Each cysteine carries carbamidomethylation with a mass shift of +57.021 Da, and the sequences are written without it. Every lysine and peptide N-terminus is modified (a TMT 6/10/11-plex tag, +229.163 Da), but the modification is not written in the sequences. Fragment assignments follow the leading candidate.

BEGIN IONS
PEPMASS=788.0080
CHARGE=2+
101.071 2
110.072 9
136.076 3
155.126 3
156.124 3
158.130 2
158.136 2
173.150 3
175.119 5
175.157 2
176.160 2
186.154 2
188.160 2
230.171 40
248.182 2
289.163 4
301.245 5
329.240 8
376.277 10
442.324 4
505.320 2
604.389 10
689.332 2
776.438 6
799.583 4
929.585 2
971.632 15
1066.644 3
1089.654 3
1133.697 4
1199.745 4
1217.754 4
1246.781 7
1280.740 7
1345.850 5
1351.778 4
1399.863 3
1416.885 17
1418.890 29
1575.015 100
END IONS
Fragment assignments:
ion	m/z
y1 +K	376.277
y2 +E	505.320
y3 +V	604.389
y5 +GD	776.438
y6 +K	1133.697
y7 +L	1246.781
b1 +V	329.240
b2 +L	442.324
b3 +K	799.583
b5 +GD	971.632
b7 +VE	1199.745
a1	301.245
precursor	1575.015
tag ion	230.171
Candidate sequences:
1. VLKGDVEK [99%]
PTMs: only the fixed ones
Calculated mass: 1574.0012 Da
Bond coverage: 6 of 7
Protein match: Actin-related protein 2 (ACTR2, P61160)
Position in protein: 329-336
Taxon: Homo sapiens
Observed mass: 1574.001 Da
Residues the ladder does not order: G4-D5

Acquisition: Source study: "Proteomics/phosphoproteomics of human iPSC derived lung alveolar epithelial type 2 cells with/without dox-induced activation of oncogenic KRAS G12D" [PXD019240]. Organism of origin: Homo sapiens. Sample conditions: strain: iPSC line with NKX2-1 GFP and SFTPC tdTomato reporters; material: iPSC-derived alveolar epithelial type 2 cells; genotype: doxycycline-inducible KRAS G12D in AAVS1; extract: whole proteome; tmt mix: doxycycline vs vehicle. Protease: trypsin. The measurements were made on Q Exactive HF-X. Fragment peaks have been charge-reduced to 1+ wherever their charge could be determined.